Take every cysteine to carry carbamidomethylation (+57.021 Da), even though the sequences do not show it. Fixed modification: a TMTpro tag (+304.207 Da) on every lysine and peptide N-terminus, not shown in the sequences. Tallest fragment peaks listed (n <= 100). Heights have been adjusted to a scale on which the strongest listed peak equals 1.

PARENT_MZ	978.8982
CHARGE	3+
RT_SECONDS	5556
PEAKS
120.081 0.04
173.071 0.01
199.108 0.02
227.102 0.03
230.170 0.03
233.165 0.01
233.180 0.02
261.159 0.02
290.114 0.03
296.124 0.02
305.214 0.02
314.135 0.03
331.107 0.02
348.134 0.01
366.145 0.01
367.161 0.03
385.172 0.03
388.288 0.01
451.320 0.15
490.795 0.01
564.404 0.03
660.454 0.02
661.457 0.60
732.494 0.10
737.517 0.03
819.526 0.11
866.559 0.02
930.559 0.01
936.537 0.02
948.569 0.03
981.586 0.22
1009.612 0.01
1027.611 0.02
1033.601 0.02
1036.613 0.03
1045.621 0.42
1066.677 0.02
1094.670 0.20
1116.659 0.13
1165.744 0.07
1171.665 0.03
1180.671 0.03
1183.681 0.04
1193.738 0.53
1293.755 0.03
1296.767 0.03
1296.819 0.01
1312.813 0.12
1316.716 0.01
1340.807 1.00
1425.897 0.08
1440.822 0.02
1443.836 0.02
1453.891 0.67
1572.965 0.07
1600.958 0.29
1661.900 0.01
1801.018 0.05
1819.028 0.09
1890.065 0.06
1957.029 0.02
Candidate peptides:
- KEDLVFIFW[Dioxidation]APESAPLK | high, 90%
Mods: dioxidation on W9
Formula: C121[13C]21H219N23[15N]6O36
Calculated monoisotopic mass: 2933.6724 Da
Share of listed intensity explained: 92%
Ions assigned: F immonium (120.081) | int. PE-CO (199.108) | int. PE (227.102) | int. FI-CO (233.165) | int. FI (261.159) | int. W[Dioxidation]A (290.114) | int. PES-H2O (296.124) | cleaved tag (305.214) | int. PES (314.135) | int. FW[Dioxidation] (366.145) | int. APES (385.172) | y(1) (451.320) | y(2) (564.404) | y(3) (661.457) | y(4) (732.494) | b(1) (737.517) | y(5) (819.526) | b(2) (866.559) | y(6)-H2O (930.559) | b(10)-H2O++ (936.537) | y(6) (948.569) | b(3) (981.586) | y(7)-H2O (1027.611) | y(7) (1045.621) | a(4) (1066.677) | b(4) (1094.670) | y(8) (1116.659) | a(5) (1165.744) | b(5) (1193.738) | a(6) (1312.813) | y(9)-H2O (1316.716) | b(6) (1340.807) | a(7) (1425.897) | b(7) (1453.891) | a(8) (1572.965) | b(8) (1600.958) | b(9)-H2O (1801.018) | b(9) (1819.028) | b(10) (1890.065)

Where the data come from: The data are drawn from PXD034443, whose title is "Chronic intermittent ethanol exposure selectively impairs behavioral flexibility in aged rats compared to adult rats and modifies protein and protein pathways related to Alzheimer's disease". Source species: Rattus norvegicus. Sample conditions: material: hippocampus; time: aged (70 weeks old at start); tmt mix: ethanol gavage and water gavage rats; fraction: 13. enzyme=trypsin. For these measurements the instrument was Q Exactive HF.